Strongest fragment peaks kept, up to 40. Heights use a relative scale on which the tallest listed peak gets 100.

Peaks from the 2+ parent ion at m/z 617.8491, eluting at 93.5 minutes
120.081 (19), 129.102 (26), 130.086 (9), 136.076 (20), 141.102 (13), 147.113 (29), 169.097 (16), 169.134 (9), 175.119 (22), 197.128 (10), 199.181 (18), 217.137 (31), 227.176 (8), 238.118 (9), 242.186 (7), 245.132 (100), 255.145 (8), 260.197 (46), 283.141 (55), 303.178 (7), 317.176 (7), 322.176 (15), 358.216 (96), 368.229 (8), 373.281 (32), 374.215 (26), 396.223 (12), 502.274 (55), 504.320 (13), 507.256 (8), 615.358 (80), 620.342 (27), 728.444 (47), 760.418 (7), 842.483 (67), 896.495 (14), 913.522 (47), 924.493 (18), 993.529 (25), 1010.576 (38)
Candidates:
- [Gln->pyro-Glu]-QLPANLLQAQR	99%
Calculated mass: 1233.6830 Da
Precursor error: +0.5 ppm
Cleavages seen: 9 of 10
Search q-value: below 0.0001
Neutral mass: 1233.684 Da
Marked peaks: 141.102 int PA-CO, 169.097 int PA, 175.119 y1, 197.128 a2, 199.181 int LL-CO, 227.176 int LL, 283.141 int PAN, 303.178 y2, 322.176 b3, 374.215 y3, 396.223 int LPAN, 502.274 y4, 507.256 b5, 615.358 y5, 620.342 b6, 728.444 y6, 842.483 y7, 896.495 y8-NH3, 913.522 y8, 1010.576 y9

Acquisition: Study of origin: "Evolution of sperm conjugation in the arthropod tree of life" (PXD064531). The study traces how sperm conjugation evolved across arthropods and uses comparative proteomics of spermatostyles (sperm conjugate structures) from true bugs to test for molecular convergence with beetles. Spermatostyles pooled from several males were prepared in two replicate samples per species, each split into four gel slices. Digestion: trypsin. Measurements were performed with Orbitrap Fusion Lumos as the instrument.